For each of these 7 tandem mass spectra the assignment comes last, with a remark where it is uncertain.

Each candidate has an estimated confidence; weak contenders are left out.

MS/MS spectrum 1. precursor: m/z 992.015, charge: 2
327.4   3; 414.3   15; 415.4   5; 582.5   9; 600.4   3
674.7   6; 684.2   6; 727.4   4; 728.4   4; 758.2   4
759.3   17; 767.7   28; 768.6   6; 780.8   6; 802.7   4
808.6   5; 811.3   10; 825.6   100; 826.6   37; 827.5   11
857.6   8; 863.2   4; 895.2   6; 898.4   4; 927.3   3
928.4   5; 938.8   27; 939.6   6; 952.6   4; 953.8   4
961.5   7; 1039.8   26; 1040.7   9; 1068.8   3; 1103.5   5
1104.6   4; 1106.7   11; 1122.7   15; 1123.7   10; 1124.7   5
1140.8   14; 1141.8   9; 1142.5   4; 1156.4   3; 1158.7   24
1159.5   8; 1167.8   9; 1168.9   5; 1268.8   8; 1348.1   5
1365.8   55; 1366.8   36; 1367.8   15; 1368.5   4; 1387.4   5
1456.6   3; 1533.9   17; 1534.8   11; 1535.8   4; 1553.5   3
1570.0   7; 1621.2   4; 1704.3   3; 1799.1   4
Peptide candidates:
  STSSSPAPTQTLPNSITQR[Label:13C(6)15N(4)], 0.99
Modified residues: a heavy SILAC label on R19
Matched intensity: 67%
Organism: Mus musculus
Annotated peaks:
327.4   3 unassigned; 414.3   15 y3+; 415.4   5 y3+ iso1; 582.5   9 unassigned; 600.4   3 b7-H2O+
674.7   6 unassigned; 684.2   6 unassigned; 727.4   4 unassigned; 728.4   4 y6+; 758.2   4 unassigned
759.3   17 unassigned; 767.7   28 y14++; 768.6   6 unassigned; 780.8   6 unassigned; 802.7   4 unassigned
808.6   5 y7-NH3+; 811.3   10 y15++; 825.6   100 y7+; 826.6   37 y7+ iso1; 827.5   11 unassigned
857.6   8 unassigned; 863.2   4 unassigned; 895.2   6 unassigned; 898.4   4 unassigned; 927.3   3 unassigned
928.4   5 unassigned; 938.8   27 y8+; 939.6   6 y8+ iso1; 952.6   4 unassigned; 953.8   4 unassigned
961.5   7 unassigned; 1039.8   26 y9+; 1040.7   9 y9+ iso1; 1068.8   3 unassigned; 1103.5   5 unassigned
1104.6   4 unassigned; 1106.7   11 unassigned; 1122.7   15 unassigned; 1123.7   10 unassigned; 1124.7   5 unassigned
1140.8   14 b12-H2O+; 1141.8   9 b12-H2O+ iso1; 1142.5   4 unassigned; 1156.4   3 unassigned; 1158.7   24 b12+
1159.5   8 unassigned; 1167.8   9 y10+; 1168.9   5 y10+ iso1; 1268.8   8 y11+; 1348.1   5 unassigned
1365.8   55 y12+; 1366.8   36 y12+ iso1; 1367.8   15 unassigned; 1368.5   4 unassigned; 1387.4   5 unassigned
1456.6   3 unassigned; 1533.9   17 y14+; 1534.8   11 y14+ iso1; 1535.8   4 unassigned; 1553.5   3 unassigned
1570.0   7 b16+; 1621.2   4 unassigned; 1704.3   3 unassigned; 1799.1   4 b18+

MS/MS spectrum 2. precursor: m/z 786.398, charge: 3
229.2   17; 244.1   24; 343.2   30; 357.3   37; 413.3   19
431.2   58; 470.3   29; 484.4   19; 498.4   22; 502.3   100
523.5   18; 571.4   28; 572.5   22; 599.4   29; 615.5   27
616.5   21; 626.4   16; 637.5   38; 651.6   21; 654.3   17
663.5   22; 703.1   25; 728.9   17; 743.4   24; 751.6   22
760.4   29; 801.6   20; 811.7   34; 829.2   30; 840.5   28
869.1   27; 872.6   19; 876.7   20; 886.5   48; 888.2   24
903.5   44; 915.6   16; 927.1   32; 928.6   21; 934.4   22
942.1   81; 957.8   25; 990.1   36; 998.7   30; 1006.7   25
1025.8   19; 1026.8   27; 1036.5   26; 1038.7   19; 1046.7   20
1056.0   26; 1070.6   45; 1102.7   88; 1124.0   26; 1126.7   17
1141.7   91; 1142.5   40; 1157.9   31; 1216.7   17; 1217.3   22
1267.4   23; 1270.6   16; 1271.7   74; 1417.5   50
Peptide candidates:
  NEQKVEAAAEAGAQASTREGNPK via the M+1 peak, 0.40
  something else, 0.60
Annotated peaks:
229.2   17 unassigned; 244.1   24 b2+ or y2+; 343.2   30 unassigned; 357.3   37 unassigned; 413.3   19 unassigned
431.2   58 unassigned; 470.3   29 unassigned; 484.4   19 unassigned; 498.4   22 unassigned; 502.3   100 unassigned
523.5   18 unassigned; 571.4   28 unassigned; 572.5   22 unassigned; 599.4   29 b5+; 615.5   27 unassigned
616.5   21 unassigned; 626.4   16 b13-H2O++; 637.5   38 unassigned; 651.6   21 unassigned; 654.3   17 unassigned
663.5   22 unassigned; 703.1   25 unassigned; 728.9   17 unassigned; 743.4   24 unassigned; 751.6   22 unassigned
760.4   29 unassigned; 801.6   20 y7+; 811.7   34 unassigned; 829.2   30 b17++; 840.5   28 unassigned
869.1   27 unassigned; 872.6   19 unassigned; 876.7   20 unassigned; 886.5   48 unassigned; 888.2   24 unassigned
903.5   44 unassigned; 915.6   16 unassigned; 927.1   32 unassigned; 928.6   21 unassigned; 934.4   22 unassigned
942.1   81 unassigned; 957.8   25 unassigned; 990.1   36 unassigned; 998.7   30 unassigned; 1006.7   25 unassigned
1025.8   19 unassigned; 1026.8   27 unassigned; 1036.5   26 unassigned; 1038.7   19 unassigned; 1046.7   20 unassigned
1056.0   26 unassigned; 1070.6   45 b10+; 1102.7   88 unassigned; 1124.0   26 unassigned; 1126.7   17 unassigned
1141.7   91 b11+; 1142.5   40 b11+ iso1; 1157.9   31 unassigned; 1216.7   17 unassigned; 1217.3   22 unassigned
1267.4   23 unassigned; 1270.6   16 unassigned; 1271.7   74 unassigned; 1417.5   50 unassigned

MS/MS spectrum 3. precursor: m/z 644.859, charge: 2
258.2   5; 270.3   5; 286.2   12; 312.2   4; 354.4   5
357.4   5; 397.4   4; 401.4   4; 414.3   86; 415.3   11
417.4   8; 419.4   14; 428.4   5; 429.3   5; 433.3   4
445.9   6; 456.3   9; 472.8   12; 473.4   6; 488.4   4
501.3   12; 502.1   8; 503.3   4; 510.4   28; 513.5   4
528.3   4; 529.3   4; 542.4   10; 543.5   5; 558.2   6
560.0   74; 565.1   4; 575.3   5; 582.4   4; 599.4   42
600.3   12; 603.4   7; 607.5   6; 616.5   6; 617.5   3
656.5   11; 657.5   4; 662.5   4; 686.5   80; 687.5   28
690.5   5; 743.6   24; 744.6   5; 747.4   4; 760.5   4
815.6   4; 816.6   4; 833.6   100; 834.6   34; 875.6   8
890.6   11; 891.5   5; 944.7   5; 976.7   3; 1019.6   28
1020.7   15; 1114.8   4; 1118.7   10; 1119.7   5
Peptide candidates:
  GIVE[Carbamidomethyl]FSGKPAAR, 0.90
Modified residues: carbamidomethylation on E4
Matched intensity: 74%
Organism: Mus musculus
Annotated peaks:
258.2   5 unassigned; 270.3   5 b3+; 286.2   12 unassigned; 312.2   4 unassigned; 354.4   5 unassigned
357.4   5 unassigned; 397.4   4 y4-NH3+; 401.4   4 unassigned; 414.3   86 y4+; 415.3   11 y4+ iso1
417.4   8 y8++; 419.4   14 unassigned; 428.4   5 a4+; 429.3   5 unassigned; 433.3   4 unassigned
445.9   6 unassigned; 456.3   9 b4+; 472.8   12 unassigned; 473.4   6 unassigned; 488.4   4 unassigned
501.3   12 unassigned; 502.1   8 unassigned; 503.3   4 unassigned; 510.4   28 y9++; 513.5   4 unassigned
528.3   4 unassigned; 529.3   4 unassigned; 542.4   10 y5+; 543.5   5 y5+ iso1; 558.2   6 unassigned
560.0   74 y10++; 565.1   4 unassigned; 575.3   5 unassigned; 582.4   4 y6-NH3+; 599.4   42 y6+
600.3   12 y6+ iso1; 603.4   7 b5+; 607.5   6 unassigned; 616.5   6 y11++; 617.5   3 unassigned
656.5   11 unassigned; 657.5   4 unassigned; 662.5   4 unassigned; 686.5   80 y7+; 687.5   28 y7+ iso1
690.5   5 b6+; 743.6   24 unassigned; 744.6   5 unassigned; 747.4   4 b7+; 760.5   4 unassigned
815.6   4 y8-H2O+; 816.6   4 y8-NH3+; 833.6   100 y8+; 834.6   34 y8+ iso1; 875.6   8 b8+
890.6   11 unassigned; 891.5   5 unassigned; 944.7   5 unassigned; 976.7   3 unassigned; 1019.6   28 y9+
1020.7   15 y9+ iso1; 1114.8   4 b11+; 1118.7   10 y10+; 1119.7   5 y10+ iso1

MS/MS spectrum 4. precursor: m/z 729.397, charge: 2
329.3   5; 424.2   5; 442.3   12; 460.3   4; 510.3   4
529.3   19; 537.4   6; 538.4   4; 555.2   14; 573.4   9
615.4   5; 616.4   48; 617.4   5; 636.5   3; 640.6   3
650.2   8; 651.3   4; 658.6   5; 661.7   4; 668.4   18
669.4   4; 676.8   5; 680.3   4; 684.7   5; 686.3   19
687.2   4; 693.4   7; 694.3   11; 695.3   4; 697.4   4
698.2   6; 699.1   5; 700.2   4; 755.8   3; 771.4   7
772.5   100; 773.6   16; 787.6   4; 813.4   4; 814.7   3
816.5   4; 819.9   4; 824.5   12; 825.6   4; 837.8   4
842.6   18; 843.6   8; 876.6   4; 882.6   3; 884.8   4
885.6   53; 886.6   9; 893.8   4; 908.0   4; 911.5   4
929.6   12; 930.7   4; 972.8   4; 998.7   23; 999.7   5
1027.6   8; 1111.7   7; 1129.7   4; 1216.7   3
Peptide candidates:
  SDGSLLLGVSSLSGR[Label:13C(6)15N(4)], 0.99
Modified residues: a heavy SILAC label on R15
Matched intensity: 69%
Organism: Mus musculus
Annotated peaks:
329.3   5 y3+; 424.2   5 y4-H2O+; 442.3   12 b5-H2O+ or y4+; 460.3   4 b5+; 510.3   4 unassigned
529.3   19 y5+; 537.4   6 unassigned; 538.4   4 unassigned; 555.2   14 unassigned; 573.4   9 b6+
615.4   5 unassigned; 616.4   48 y6+; 617.4   5 y6+ iso1; 636.5   3 unassigned; 640.6   3 unassigned
650.2   8 unassigned; 651.3   4 unassigned; 658.6   5 unassigned; 661.7   4 unassigned; 668.4   18 b7-H2O+
669.4   4 b7-H2O+ iso1; 676.8   5 unassigned; 680.3   4 unassigned; 684.7   5 unassigned; 686.3   19 b7+ or y14++
687.2   4 unassigned; 693.4   7 unassigned; 694.3   11 unassigned; 695.3   4 unassigned; 697.4   4 y7-H2O+
698.2   6 unassigned; 699.1   5 unassigned; 700.2   4 unassigned; 755.8   3 unassigned; 771.4   7 unassigned
772.5   100 y8+; 773.6   16 y8+ iso1; 787.6   4 unassigned; 813.4   4 unassigned; 814.7   3 unassigned
816.5   4 unassigned; 819.9   4 unassigned; 824.5   12 b9-H2O+; 825.6   4 b9-H2O+ iso1; 837.8   4 unassigned
842.6   18 b9+; 843.6   8 b9+ iso1; 876.6   4 unassigned; 882.6   3 unassigned; 884.8   4 unassigned
885.6   53 y9+; 886.6   9 y9+ iso1; 893.8   4 unassigned; 908.0   4 unassigned; 911.5   4 b10-H2O+
929.6   12 b10+; 930.7   4 b10+ iso1; 972.8   4 unassigned; 998.7   23 y10+; 999.7   5 y10+ iso1
1027.6   8 unassigned; 1111.7   7 unassigned; 1129.7   4 b12+; 1216.7   3 b13+

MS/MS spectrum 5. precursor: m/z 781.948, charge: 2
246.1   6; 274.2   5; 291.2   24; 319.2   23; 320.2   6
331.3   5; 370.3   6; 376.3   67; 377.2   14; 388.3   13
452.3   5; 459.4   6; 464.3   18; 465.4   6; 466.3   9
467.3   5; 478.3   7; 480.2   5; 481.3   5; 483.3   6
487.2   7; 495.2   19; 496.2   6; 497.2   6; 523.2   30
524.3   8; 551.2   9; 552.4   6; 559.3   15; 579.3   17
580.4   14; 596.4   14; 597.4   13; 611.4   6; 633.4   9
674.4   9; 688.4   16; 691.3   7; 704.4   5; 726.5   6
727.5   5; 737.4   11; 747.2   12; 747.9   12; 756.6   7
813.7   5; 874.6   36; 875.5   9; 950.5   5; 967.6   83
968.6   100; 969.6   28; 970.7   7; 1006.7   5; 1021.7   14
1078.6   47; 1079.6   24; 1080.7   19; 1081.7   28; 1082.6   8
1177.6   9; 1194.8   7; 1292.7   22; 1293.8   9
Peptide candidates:
  GVVNILPGSGSLVGQR[Label:13C(6)15N(4)], 0.85
  something else, 0.15
Modified residues: a heavy SILAC label on R16
Matched intensity: 15%
Organism: Mus musculus
Annotated peaks:
246.1   6 unassigned; 274.2   5 unassigned; 291.2   24 unassigned; 319.2   23 unassigned; 320.2   6 unassigned
331.3   5 unassigned; 370.3   6 unassigned; 376.3   67 unassigned; 377.2   14 unassigned; 388.3   13 unassigned
452.3   5 y4-NH3+; 459.4   6 unassigned; 464.3   18 unassigned; 465.4   6 unassigned; 466.3   9 b5-NH3+
467.3   5 unassigned; 478.3   7 unassigned; 480.2   5 unassigned; 481.3   5 unassigned; 483.3   6 b5+
487.2   7 unassigned; 495.2   19 unassigned; 496.2   6 unassigned; 497.2   6 unassigned; 523.2   30 unassigned
524.3   8 unassigned; 551.2   9 unassigned; 552.4   6 unassigned; 559.3   15 unassigned; 579.3   17 b6-NH3+
580.4   14 unassigned; 596.4   14 b6+; 597.4   13 unassigned; 611.4   6 unassigned; 633.4   9 unassigned
674.4   9 unassigned; 688.4   16 unassigned; 691.3   7 unassigned; 704.4   5 unassigned; 726.5   6 y7+
727.5   5 unassigned; 737.4   11 unassigned; 747.2   12 unassigned; 747.9   12 unassigned; 756.6   7 unassigned
813.7   5 unassigned; 874.6   36 unassigned; 875.5   9 unassigned; 950.5   5 y10-NH3+; 967.6   83 y10+
968.6   100 unassigned; 969.6   28 unassigned; 970.7   7 unassigned; 1006.7   5 unassigned; 1021.7   14 unassigned
1078.6   47 unassigned; 1079.6   24 unassigned; 1080.7   19 unassigned; 1081.7   28 unassigned; 1082.6   8 unassigned
1177.6   9 unassigned; 1194.8   7 unassigned; 1292.7   22 unassigned; 1293.8   9 unassigned

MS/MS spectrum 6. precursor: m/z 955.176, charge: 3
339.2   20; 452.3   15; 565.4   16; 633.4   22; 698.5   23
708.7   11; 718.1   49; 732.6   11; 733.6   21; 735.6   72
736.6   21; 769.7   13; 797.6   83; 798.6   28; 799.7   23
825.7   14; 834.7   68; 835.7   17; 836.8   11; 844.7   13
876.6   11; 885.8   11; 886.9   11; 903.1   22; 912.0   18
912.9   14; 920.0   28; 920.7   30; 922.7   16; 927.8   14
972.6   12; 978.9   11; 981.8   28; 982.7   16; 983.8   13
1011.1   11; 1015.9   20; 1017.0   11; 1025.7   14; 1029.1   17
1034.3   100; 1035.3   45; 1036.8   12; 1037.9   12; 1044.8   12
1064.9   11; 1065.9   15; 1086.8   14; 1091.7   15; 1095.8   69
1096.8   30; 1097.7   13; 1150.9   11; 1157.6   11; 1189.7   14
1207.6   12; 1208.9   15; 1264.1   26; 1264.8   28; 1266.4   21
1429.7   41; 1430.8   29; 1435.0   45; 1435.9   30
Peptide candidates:
  VSDK[Label:13C(6)15N(2)]VM[Oxidation]IPQDEYPEINFVGLLIGPR[Label:13C(6)15N(4)], 0.90
Modified residues: a heavy SILAC label on K4, oxidation on M6 and a heavy SILAC label on R25
Matched intensity: 54%
Organism: Mus musculus
Annotated peaks:
339.2   20 y3+; 452.3   15 y4+; 565.4   16 y5+; 633.4   22 unassigned; 698.5   23 unassigned
708.7   11 unassigned; 718.1   49 y13++; 732.6   11 unassigned; 733.6   21 unassigned; 735.6   72 y7+
736.6   21 y7+ iso1; 769.7   13 unassigned; 797.6   83 b7+; 798.6   28 b7+ iso1; 799.7   23 unassigned
825.7   14 unassigned; 834.7   68 y8+; 835.7   17 y8+ iso1; 836.8   11 unassigned; 844.7   13 unassigned
876.6   11 unassigned; 885.8   11 unassigned; 886.9   11 unassigned; 903.1   22 unassigned; 912.0   18 unassigned
912.9   14 unassigned; 920.0   28 unassigned; 920.7   30 unassigned; 922.7   16 unassigned; 927.8   14 unassigned
972.6   12 unassigned; 978.9   11 unassigned; 981.8   28 y9+; 982.7   16 y9+ iso1; 983.8   13 unassigned
1011.1   11 unassigned; 1015.9   20 b17++; 1017.0   11 unassigned; 1025.7   14 unassigned; 1029.1   17 unassigned
1034.3   100 y18++; 1035.3   45 unassigned; 1036.8   12 unassigned; 1037.9   12 unassigned; 1044.8   12 unassigned
1064.9   11 unassigned; 1065.9   15 unassigned; 1086.8   14 unassigned; 1091.7   15 unassigned; 1095.8   69 y10+
1096.8   30 y10+ iso1; 1097.7   13 unassigned; 1150.9   11 unassigned; 1157.6   11 unassigned; 1189.7   14 unassigned
1207.6   12 unassigned; 1208.9   15 y11+; 1264.1   26 unassigned; 1264.8   28 unassigned; 1266.4   21 unassigned
1429.7   41 b12+; 1430.8   29 b12+ iso1; 1435.0   45 y13+; 1435.9   30 y13+ iso1

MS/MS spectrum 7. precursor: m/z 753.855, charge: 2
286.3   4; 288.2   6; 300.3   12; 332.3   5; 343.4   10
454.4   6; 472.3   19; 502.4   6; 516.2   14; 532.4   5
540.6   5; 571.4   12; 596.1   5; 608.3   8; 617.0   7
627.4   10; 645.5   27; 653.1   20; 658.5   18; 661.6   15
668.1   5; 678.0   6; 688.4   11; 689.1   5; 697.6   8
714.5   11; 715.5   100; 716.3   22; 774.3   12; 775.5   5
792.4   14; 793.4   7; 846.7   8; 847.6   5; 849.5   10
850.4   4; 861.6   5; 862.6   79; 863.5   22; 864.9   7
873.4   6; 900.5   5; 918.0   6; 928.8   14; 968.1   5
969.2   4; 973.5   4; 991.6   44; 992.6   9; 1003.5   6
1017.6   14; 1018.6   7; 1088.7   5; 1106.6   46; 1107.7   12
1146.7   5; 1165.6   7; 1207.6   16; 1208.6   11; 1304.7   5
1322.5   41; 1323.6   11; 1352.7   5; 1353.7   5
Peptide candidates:
  LADTDEFGSVEGMK[Label:13C(6)15N(2)], 0.99
Modified residues: a heavy SILAC label on K14
Matched intensity: 79%
Organism: Mus musculus
Annotated peaks:
286.3   4 y2+; 288.2   6 unassigned; 300.3   12 b3+; 332.3   5 unassigned; 343.4   10 y3+
454.4   6 y4-H2O+; 472.3   19 y4+; 502.4   6 unassigned; 516.2   14 b5+; 532.4   5 unassigned
540.6   5 unassigned; 571.4   12 y5+; 596.1   5 unassigned; 608.3   8 unassigned; 617.0   7 unassigned
627.4   10 b6-H2O+; 645.5   27 b6+; 653.1   20 y12-H2O++; 658.5   18 y6+; 661.6   15 unassigned
668.1   5 unassigned; 678.0   6 unassigned; 688.4   11 y13-H2O++; 689.1   5 unassigned; 697.6   8 y13++ or y7-H2O+
714.5   11 unassigned; 715.5   100 y7+; 716.3   22 y7+ iso1; 774.3   12 b7-H2O+; 775.5   5 unassigned
792.4   14 b7+; 793.4   7 b7+ iso1; 846.7   8 unassigned; 847.6   5 unassigned; 849.5   10 b8+
850.4   4 b8+ iso1; 861.6   5 unassigned; 862.6   79 y8+; 863.5   22 y8+ iso1; 864.9   7 unassigned
873.4   6 unassigned; 900.5   5 unassigned; 918.0   6 unassigned; 928.8   14 unassigned; 968.1   5 unassigned
969.2   4 unassigned; 973.5   4 y9-H2O+; 991.6   44 y9+; 992.6   9 y9+ iso1; 1003.5   6 unassigned
1017.6   14 b10-H2O+; 1018.6   7 b10-H2O+ iso1; 1088.7   5 y10-H2O+; 1106.6   46 y10+; 1107.7   12 y10+ iso1
1146.7   5 b11-H2O+; 1165.6   7 unassigned; 1207.6   16 y11+; 1208.6   11 y11+ iso1; 1304.7   5 y12-H2O+
1322.5   41 y12+; 1323.6   11 y12+ iso1; 1352.7   5 b13+; 1353.7   5 unassigned

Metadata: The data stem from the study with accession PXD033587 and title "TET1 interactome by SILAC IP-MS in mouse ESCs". The sample material stems from Mus musculus. The study asks whether TET1 has catalytic activity-independent functions at bivalent genes in mouse embryonic stem cells by mapping its protein interactome. FLAG-tagged TET1 immunoprecipitates were compared with empty-vector immunoprecipitates by SILAC, in two label-swapped biological replicates. Sample details: material: embryonic stem cells; silac mix: empty vector IP (light) vs Tet1 FLAG IP (heavy). Protease for the digest: trypsin. The peptide ions were fragmented by CID; the mass spectrometer was LTQ Orbitrap Velos. MS2 resolution: low (0.5 m/z tolerance).